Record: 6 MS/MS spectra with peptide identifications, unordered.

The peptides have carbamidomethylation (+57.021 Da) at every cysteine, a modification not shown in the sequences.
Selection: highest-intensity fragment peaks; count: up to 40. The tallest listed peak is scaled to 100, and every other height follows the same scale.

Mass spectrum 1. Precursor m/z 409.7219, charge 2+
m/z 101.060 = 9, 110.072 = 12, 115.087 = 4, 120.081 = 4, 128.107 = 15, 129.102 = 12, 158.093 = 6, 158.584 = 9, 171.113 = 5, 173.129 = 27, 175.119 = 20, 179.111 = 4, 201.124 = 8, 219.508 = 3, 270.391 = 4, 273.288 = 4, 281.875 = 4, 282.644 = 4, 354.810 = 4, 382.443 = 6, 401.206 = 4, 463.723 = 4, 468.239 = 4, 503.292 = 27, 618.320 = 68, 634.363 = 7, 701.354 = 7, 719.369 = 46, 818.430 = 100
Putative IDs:
1) VTDTLNR, probability 0.95
Theoretical neutral mass: 817.4294 Da
Explained intensity: 49%
Protein's organism: Escherichia coli
Neutral mass: 817.429 Da
Residues whose order the peaks leave open: T4-N6
What each peak is: 158.093 y1-NH3, 173.129 a2, 175.119 y1, 201.124 b2, 401.206 precursor-NH3^2, 503.292 y4, 618.320 y5, 701.354 y6-H2O, 719.369 y6

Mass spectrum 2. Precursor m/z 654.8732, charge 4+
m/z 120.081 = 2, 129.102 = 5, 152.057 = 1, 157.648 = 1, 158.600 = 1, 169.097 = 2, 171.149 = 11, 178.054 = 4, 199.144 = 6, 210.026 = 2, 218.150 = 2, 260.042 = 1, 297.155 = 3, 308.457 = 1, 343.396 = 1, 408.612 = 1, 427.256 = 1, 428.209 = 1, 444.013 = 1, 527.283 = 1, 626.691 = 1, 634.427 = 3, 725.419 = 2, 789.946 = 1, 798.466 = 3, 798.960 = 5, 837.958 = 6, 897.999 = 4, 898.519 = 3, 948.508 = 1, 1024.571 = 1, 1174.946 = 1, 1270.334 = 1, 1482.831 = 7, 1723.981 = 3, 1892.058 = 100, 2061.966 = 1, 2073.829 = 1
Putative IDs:
1) VVADIAGVPAQINIAEVRKPELDAK, probability 0.90
Theoretical neutral mass: 2615.4647 Da
Explained intensity: 77%
Protein's organism: Escherichia coli
Neutral mass: 2615.464 Da
Residues whose order the peaks leave open: A3-A6, G7-V8, N13-D23, A24-K25
What each peak is: 129.102 y1-H2O, 169.097 internal PA, 171.149 a2, 199.144 b2, 218.150 y2, 297.155 internal PAQ, 725.419 b8, 789.946 y14-NH3^2, 798.466 y14^2, 897.999 y16^2, 1024.571 y19^2, 1482.831 y13, 1723.981 y15, 1892.058 y17

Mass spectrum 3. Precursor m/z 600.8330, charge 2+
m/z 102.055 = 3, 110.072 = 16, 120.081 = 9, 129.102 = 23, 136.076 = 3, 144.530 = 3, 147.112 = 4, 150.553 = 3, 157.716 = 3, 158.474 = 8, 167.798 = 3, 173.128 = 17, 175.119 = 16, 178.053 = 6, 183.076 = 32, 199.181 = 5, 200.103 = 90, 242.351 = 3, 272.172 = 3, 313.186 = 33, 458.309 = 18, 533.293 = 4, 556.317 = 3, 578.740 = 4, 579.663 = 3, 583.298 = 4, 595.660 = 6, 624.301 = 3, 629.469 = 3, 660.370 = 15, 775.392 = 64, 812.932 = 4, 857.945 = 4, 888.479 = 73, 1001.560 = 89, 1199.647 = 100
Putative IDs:
1) AQLLDSDGLLR, probability 0.99
Theoretical neutral mass: 1199.6510 Da
Explained intensity: 63%
Protein's organism: Escherichia coli
Neutral mass: 1199.651 Da
Residues whose order the peaks leave open: A1-Q2, S6-D7, G8-L10
What each peak is: 175.119 y1, 183.076 b2-NH3, 200.103 b2, 313.186 b3, 458.309 y4, 660.370 y6, 775.392 y7, 888.479 y8, 1001.560 y9

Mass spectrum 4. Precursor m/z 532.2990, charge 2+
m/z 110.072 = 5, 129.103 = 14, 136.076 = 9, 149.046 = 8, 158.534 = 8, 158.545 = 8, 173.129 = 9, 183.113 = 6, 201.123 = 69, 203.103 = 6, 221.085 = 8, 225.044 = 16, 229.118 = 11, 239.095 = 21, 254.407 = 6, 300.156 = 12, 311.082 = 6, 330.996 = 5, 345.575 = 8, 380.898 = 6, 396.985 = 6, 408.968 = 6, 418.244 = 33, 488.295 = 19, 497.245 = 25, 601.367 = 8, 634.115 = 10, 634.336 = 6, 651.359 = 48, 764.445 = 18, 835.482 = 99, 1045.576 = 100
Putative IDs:
1) EVALYRQGK, probability 0.99
Theoretical neutral mass: 1062.5822 Da
Explained intensity: 55%
Protein's organism: Escherichia coli
Neutral mass: 1062.583 Da
Residues whose order the peaks leave open: E1-V2, R6-K9
What each peak is: 129.103 y1-H2O, 136.076 imm. Y, 201.123 a2, 229.118 b2, 300.156 b3, 418.244 y7^2, 488.295 y4, 634.336 y5-NH3, 651.359 y5, 764.445 y6, 835.482 y7

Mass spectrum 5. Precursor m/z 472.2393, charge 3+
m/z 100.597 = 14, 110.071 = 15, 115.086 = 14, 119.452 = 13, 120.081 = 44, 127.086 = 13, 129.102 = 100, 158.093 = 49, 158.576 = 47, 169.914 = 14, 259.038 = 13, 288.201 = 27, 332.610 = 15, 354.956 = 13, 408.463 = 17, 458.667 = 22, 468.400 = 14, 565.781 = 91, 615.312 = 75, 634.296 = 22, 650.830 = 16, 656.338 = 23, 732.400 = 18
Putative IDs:
1) NAVDQQAERDLR, probability 0.90
Theoretical neutral mass: 1413.6961 Da
Explained intensity: 38%
Protein's organism: Escherichia coli
Neutral mass: 1413.696 Da
Residues whose order the peaks leave open: D4-D10, L11-R12
What each peak is: 158.093 a2, 288.201 y2, 565.781 y9^2, 615.312 y10^2, 650.830 y11^2

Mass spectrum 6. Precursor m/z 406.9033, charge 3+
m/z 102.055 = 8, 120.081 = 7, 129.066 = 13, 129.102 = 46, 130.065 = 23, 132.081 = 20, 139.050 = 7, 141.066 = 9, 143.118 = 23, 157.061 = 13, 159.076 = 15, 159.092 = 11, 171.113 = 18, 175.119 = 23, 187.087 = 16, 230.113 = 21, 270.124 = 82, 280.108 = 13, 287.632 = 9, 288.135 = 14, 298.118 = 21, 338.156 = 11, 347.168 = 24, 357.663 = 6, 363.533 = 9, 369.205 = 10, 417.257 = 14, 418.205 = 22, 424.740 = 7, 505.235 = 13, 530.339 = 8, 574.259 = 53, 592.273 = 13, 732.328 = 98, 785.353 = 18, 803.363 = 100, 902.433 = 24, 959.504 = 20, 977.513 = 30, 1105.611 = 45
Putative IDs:
1) LKENGFIKNR, probability 0.99
Theoretical neutral mass: 1217.6881 Da
Explained intensity: 17%
Protein's organism: Escherichia coli
Neutral mass: 1217.688 Da
Residues whose order the peaks leave open: N4-F6, K8-N9
What each peak is: 102.055 imm. E, 120.081 imm. F, 175.119 y1, 417.257 y3, 424.740 y7^2, 530.339 y4, 959.504 y8-H2O, 977.513 y8, 1105.611 y9

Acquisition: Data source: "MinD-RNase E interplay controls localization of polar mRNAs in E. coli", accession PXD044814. Biological source: Escherichia coli. Enzymatic digestion was performed using trypsin. Spectra were acquired on Q Exactive Plus. The peak lists were processed by MaxQuant, which moves fragments of known charge to their 1+ m/z.